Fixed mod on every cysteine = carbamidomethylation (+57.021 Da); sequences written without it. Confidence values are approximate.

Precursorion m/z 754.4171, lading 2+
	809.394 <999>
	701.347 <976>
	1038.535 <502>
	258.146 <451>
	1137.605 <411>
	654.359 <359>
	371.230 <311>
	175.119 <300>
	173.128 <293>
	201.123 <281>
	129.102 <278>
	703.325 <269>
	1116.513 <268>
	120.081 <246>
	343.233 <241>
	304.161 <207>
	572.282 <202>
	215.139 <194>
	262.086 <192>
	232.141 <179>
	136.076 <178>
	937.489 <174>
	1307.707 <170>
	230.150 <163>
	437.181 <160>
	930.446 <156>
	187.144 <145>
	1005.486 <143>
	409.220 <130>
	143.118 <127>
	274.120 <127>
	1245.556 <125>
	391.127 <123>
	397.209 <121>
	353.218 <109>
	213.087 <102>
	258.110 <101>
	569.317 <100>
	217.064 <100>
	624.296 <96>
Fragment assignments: 175.119 y1+, 232.141 y2+, 809.394 y7+, 937.489 y8+, 1038.535 y9+, 1137.605 y10+, 1307.707 y12+, 654.359 y12++, 201.123 b2+, 258.146 b3+, 371.230 b4+, 353.218 b4-H2O+, 173.128 a2+, 230.150 a3+, 343.233 a4+, 120.081 imm(F)
Likeliest peptide: TVGIVTKPFGFEGR
Probability correct: 99%
Other contenders: nothing close
Mods: none | Theoretical neutral mass: 1506.8195 Da | Precursor error: +0.1 ppm | Matched intensity: 53% | Cleavages seen: 8 of 13 | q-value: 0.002 | Measured neutral mass: 1506.820 Da | Termini: one end was not made by the enzyme | Residues the ladder does not order: T1-V2, P8-E12

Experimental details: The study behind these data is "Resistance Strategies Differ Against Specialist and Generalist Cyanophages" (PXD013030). Conditions of this sample: organism: Synechococcus; treatment: cyanophage infection. Digestion was done with trypsin. How were the spectra acquired? On Q Exactive, using HCD.